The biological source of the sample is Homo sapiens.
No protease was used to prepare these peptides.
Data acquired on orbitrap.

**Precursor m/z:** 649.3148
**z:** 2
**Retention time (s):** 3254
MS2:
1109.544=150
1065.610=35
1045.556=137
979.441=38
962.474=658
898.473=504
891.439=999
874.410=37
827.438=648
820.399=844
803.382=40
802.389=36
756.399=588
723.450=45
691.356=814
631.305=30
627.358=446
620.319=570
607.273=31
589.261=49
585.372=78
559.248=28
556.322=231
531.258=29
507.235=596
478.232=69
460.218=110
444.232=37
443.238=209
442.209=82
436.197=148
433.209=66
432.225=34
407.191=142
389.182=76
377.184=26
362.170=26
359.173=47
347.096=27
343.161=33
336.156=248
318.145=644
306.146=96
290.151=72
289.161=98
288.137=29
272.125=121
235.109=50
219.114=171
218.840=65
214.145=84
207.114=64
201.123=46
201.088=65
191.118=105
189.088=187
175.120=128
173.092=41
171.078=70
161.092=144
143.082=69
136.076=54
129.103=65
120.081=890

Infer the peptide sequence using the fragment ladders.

From precursor m/z 649.3148 and charge 2+, the neutral mass comes to 1296.615 Da.

The y ions, taken from the C-terminus, build up from water plus a proton (19.018):
y1 175.120: +156.102 = R
y2 289.161: +114.041 = N
y3 436.197: +147.036 = M(+15.99)
y4 507.235: +71.038 = A
y5 620.319: +113.084 = L/I
y6 691.356: +71.037 = A
y7 820.399: +129.043 = E
y8 891.439: +71.040 = A
y9 962.474: +71.035 = A
y10 1109.544: +147.070 = F
Last y ion to whole peptide (MH+): 188.08 = a gap that may be G + M, or S + T (this step gives no order)

With a proton (1.007) as the starting point, the b ladder from the N-terminus reads:
b2 189.088: +188.081 = a gap that may be G + M, or S + T (this step gives no order)
b3 336.156: +147.068 = F
b4 407.191: +71.035 = A
b5 478.232: +71.041 = A
b6 607.273: +129.041 = E

Result: [188.081]FAAEALAM(ox)NR, incomplete where a mass is shown. Mass does not tell L from I, so L stands for either.

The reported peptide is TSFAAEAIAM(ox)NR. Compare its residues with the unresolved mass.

- TS: calculated 188.080, observed 188.081
Whole peptide: calculated 1296.613 Da, measured 1296.615.

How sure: very high
Assigned peaks: 120.081 [imm(F)], 143.082 [internal AA], 161.092 [a2], 171.078 [b2-H2O], 173.092 [internal AE-CO], 175.120 [y1], 189.088 [b2], 191.118 [internal FA-CO], 201.088 [internal AE], 207.114 [internal SF-CO], 219.114 [internal FA], 235.109 [internal SF], 272.125 [internal AAE], 288.137 [internal SFA-H2O], 289.161 [y2], 290.151 [internal FAA], 306.146 [internal SFA], 318.145 [b3-H2O], 336.156 [b3], 343.161 [internal AAEA], 377.184 [internal SFAA], 389.182 [b4-H2O], 407.191 [b4], 436.197 [y3], 443.238 [y4-CH4SO], 460.218 [b5-H2O], 478.232 [b5], 507.235 [y4], 556.322 [y5-CH4SO], 589.261 [b6-H2O], 607.273 [b6], 620.319 [y5], 627.358 [y6-CH4SO], 691.356 [y6], 756.399 [y7-CH4SO], 802.389 [y7-H2O], 820.399 [y7], 827.438 [y8-CH4SO], 874.410 [y8-NH3], 891.439 [y8], 898.473 [y9-CH4SO], 962.474 [y9], 1109.544 [y10]